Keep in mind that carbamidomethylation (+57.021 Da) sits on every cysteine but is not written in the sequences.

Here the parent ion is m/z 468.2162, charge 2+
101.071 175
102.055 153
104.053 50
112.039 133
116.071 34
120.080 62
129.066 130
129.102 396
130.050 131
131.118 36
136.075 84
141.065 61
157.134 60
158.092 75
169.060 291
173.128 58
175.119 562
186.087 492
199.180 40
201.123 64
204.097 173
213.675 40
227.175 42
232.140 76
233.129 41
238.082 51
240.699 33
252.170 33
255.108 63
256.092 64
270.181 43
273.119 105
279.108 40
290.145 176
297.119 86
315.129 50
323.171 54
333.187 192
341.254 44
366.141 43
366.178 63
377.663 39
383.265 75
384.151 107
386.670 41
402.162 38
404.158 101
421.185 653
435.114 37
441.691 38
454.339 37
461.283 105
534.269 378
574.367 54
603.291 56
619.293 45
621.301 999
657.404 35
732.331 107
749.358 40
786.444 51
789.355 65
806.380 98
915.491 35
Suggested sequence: [+42.0106]-SGQSIMDR (99%)
Mods: acetylation on the N-terminus; Elemental formula: C36H62N12O15S; Calculated mass: 934.4178 Da; Mass error: +0.0 ppm; Explained intensity: 66%; Backbone bonds with an ion: 7 of 7; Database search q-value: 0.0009; Residues whose order the peaks leave open: none
Interpreted peaks: imm(Q) = 101.071; a1 = 102.055; imm(M) = 104.053; b1 = 130.050; y1-17 = 158.092; b2-18 = 169.060; internal-SI-28 = 173.128; y1 = 175.119; internal-GQ = 186.087; internal-SI = 201.123; y2-17 = 273.119; y2 = 290.145; b3-18 = 297.119; b3 = 315.129; y6-18^2 = 366.178; b4-18 = 384.151; b4 = 402.162; y3-17 = 404.158; y3 = 421.185; y4 = 534.269; y5-18 = 603.291; y5 = 621.301; y6-17 = 732.331; y6 = 749.358; y7-17 = 789.355; y7 = 806.380

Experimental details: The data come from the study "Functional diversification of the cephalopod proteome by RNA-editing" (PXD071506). Species listed for the study: Homo sapiens and Doryteuthis pealeii. Digestion of the proteins employed trypsin. Data were collected with HCD fragmentation on Orbitrap Exploris 480.